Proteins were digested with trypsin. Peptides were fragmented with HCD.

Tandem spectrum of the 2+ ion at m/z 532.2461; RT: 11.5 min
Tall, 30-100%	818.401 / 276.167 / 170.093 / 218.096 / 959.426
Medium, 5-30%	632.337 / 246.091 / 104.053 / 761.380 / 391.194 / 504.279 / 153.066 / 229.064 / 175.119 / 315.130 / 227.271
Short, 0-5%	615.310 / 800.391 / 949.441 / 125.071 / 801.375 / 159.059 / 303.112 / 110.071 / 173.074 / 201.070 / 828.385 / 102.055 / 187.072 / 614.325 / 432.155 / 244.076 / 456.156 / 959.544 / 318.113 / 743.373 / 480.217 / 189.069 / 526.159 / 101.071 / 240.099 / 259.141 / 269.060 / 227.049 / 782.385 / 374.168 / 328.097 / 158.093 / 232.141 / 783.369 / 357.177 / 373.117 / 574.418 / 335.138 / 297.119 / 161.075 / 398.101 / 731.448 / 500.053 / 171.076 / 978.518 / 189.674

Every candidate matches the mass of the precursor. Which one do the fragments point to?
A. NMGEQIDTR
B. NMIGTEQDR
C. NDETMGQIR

Candidate A, NMGEQIDTR.

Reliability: 99%
Ions assigned: 101.071 Q immonium, 102.055 E immonium, 104.053 M immonium, 158.093 y(1)-NH3, 161.075 int. MG-CO, 175.119 y(1), 187.072 int. GE, 189.069 int. MG, 218.096 a(2), 229.064 b(2)-NH3, 246.091 b(2), 259.141 y(2)-NH3, 276.167 y(2), 297.119 int. GEQ-H2O, 303.112 b(3), 315.130 int. GEQ, 318.113 int. MGE, 357.177 int. QID, 374.168 y(3)-NH3, 391.194 y(3), 432.155 b(4), 504.279 y(4), 614.325 y(5)-H2O, 615.310 y(5)-NH3, 632.337 y(5), 743.373 y(6)-H2O, 761.380 y(6), 800.391 y(7)-H2O, 801.375 y(7)-NH3, 818.401 y(7), 949.441 y(8)